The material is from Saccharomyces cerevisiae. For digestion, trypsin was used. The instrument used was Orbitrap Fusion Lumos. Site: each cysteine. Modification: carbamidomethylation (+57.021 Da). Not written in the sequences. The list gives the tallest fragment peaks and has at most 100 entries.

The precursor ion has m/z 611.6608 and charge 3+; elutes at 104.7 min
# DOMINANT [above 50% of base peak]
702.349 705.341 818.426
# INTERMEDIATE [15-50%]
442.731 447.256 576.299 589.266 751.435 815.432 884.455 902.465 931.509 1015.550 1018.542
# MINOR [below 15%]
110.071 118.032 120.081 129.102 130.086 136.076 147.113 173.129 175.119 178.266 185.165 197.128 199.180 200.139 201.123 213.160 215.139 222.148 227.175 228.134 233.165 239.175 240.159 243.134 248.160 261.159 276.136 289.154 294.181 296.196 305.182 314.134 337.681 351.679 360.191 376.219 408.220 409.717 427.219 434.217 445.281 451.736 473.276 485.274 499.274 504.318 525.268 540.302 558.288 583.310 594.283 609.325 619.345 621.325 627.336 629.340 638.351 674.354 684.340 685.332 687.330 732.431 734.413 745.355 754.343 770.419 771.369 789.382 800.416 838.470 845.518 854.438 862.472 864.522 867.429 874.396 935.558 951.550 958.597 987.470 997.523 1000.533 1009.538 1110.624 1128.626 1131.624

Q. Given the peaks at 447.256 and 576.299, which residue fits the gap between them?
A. Taking the difference yields 129.043, in agreement with glutamate (E), residue mass 129.043.

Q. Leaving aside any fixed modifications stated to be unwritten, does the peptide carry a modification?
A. Reportable modification: yes; oxidation on M1.

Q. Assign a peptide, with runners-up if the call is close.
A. M(ox)KPSEILSLIEEAAGTK
ID confidence: 99%

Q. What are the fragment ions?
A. 147.11 -> y1; 248.16 -> y2; 305.18 -> y3; 376.22 -> y4; 447.26 -> y5; 576.30 -> y6; 705.34 -> y7; 818.43 -> y8; 409.72 -> y8++; 931.51 -> y9; 1018.54 -> y10; 1131.62 -> y11; 276.14 -> b2; 589.27 -> b5; 702.35 -> b6; 351.68 -> b6++; 815.43 -> b7; 408.22 -> b7++; 902.47 -> b8; 451.74 -> b8++; 1015.55 -> b9; 1128.63 -> b10; 629.34 -> b11++; 129.10 -> y1-H2O; 130.09 -> y1-NH3; 558.29 -> y6-H2O; 687.33 -> y7-H2O; 800.42 -> y8-H2O; 1000.53 -> y10-H2O; 770.42 -> y15-H2O++; 525.27 -> b5-CH4SO; 638.35 -> b6-CH4SO; 684.34 -> b6-H2O; 751.44 -> b7-CH4SO; 838.47 -> b8-CH4SO; 884.46 -> b8-H2O; 442.73 -> b8-H2O++; 951.55 -> b9-CH4SO; 499.27 -> b9-H2O++; 1110.62 -> b10-H2O; 674.35 -> a6; 173.13 -> internal LS-CO; 199.18 -> internal IL-CO; 201.12 -> internal LS; 215.14 -> internal EI-CO; 227.18 -> internal IL; 243.13 -> internal EI; 314.13 -> internal PSE; 427.22 -> internal PSEI; 540.30 -> internal PSEIL; 627.34 -> internal PSEILS

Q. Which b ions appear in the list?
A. b2, b5, b6, b7, b8, b9, b10 and b11.

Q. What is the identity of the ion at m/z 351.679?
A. m/z: 351.679 | Ion: b6++ | Description: the first 6 residues (MKPSEI), charge 2+

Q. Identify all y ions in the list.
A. y1, y2, y3, y4, y5, y6, y7, y8, y9, y10 and y11.

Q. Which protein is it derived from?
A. Structural maintenance of chromosomes protein 2 (SMC2, P38989), residues 156 to 172.